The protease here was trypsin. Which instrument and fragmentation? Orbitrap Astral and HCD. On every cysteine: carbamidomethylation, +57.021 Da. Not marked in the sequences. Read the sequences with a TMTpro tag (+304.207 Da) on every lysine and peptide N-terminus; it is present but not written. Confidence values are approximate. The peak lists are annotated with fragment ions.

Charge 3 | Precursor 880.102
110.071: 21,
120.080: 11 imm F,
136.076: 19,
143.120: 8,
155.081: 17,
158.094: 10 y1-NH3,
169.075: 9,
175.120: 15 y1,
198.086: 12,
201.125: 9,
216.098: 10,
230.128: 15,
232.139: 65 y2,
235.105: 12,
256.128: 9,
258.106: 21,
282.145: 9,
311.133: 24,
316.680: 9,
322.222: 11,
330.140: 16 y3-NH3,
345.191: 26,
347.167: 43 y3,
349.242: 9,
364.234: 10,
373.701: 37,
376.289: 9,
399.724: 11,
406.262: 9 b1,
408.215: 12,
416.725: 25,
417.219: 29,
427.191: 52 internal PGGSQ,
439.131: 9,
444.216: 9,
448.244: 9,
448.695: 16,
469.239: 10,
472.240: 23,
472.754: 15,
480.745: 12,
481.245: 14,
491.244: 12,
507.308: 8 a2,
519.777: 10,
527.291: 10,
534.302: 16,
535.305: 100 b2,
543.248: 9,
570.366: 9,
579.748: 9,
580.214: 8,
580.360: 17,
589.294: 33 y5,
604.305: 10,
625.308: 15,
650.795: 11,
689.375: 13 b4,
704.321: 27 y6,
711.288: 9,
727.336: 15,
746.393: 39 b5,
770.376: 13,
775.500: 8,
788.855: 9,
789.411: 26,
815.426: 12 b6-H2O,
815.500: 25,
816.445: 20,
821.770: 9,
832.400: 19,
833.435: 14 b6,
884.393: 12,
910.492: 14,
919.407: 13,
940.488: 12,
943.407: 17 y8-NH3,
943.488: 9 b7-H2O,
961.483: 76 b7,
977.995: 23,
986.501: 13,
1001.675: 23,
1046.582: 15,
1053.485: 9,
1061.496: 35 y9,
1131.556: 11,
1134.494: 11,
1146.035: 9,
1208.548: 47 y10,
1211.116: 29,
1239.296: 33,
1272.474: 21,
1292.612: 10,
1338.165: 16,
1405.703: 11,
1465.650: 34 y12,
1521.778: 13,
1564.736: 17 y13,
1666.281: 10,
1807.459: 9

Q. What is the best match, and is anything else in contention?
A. TEPGGSQLVEQFTQQDLEDGR (near certain)

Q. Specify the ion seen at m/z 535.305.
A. The ion b2 gives the peak at m/z 535.305; it corresponds to the first 2 residues (TE), charge 1+.

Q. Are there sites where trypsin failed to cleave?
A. It has none.

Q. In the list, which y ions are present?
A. y1, y2, y3, y5, y6, y9, y10, y12 and y13.

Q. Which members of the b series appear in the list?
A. b1, b2, b4, b5, b6 and b7.